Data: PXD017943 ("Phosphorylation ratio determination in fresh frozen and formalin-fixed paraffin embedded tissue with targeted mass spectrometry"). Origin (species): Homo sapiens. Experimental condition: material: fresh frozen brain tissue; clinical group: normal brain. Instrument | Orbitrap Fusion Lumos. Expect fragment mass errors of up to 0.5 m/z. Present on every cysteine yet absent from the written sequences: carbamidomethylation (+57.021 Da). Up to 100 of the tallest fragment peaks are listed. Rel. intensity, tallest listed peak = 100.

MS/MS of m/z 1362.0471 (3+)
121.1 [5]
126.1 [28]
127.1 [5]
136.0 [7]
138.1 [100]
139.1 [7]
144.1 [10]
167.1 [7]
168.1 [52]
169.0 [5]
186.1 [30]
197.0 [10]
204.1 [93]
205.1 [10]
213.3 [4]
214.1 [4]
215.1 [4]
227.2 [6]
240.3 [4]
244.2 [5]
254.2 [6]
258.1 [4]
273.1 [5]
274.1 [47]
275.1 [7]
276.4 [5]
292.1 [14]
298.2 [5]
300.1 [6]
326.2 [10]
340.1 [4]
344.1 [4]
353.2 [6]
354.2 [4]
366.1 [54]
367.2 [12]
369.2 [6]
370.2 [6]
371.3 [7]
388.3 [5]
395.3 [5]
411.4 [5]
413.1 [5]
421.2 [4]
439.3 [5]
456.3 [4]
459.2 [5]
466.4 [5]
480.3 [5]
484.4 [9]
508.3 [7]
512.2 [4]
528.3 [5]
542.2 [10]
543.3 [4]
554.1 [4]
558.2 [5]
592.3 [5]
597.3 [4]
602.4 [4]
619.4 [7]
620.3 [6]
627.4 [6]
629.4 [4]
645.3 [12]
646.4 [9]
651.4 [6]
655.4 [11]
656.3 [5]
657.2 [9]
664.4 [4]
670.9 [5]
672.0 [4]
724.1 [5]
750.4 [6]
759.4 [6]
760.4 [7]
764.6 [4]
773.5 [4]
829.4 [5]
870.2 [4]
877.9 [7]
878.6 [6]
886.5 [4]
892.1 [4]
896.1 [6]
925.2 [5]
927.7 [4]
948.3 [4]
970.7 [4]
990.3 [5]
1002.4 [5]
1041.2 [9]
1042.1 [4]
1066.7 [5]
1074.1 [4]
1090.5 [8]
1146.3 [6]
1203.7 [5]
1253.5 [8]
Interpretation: LASVLLYSDYGIGEVPVEPLDVPLPSTIRPAS(+79.97)PVAGSPK - 95%
Formula: C184H296N43O59P
Theoretical neutral mass: 4083.1221 Da
Share of listed intensity explained: 9%
Bonds covered: 7 of 38
Organism: Homo sapiens
Neutral mass: 4083.119 Da
Stretches of unproven order: L1-L5, S8-L20, D21-S32, P33-V34, G36-K39
Identified fragments: immonium Y = 136.0 | b_3-H2O = 254.2 | y_4 = 388.3 | y_5 = 459.2 | b_5-H2O = 466.4 | b_5 = 484.4 | b_6 = 597.3 | y_7 = 655.4 | y_7 isotope = 656.3 | y_19³⁺ = 657.2 | b_7 = 760.4 | y_21-H3PO4²⁺ = 1041.2 | y_25-H3PO4²⁺ = 1253.5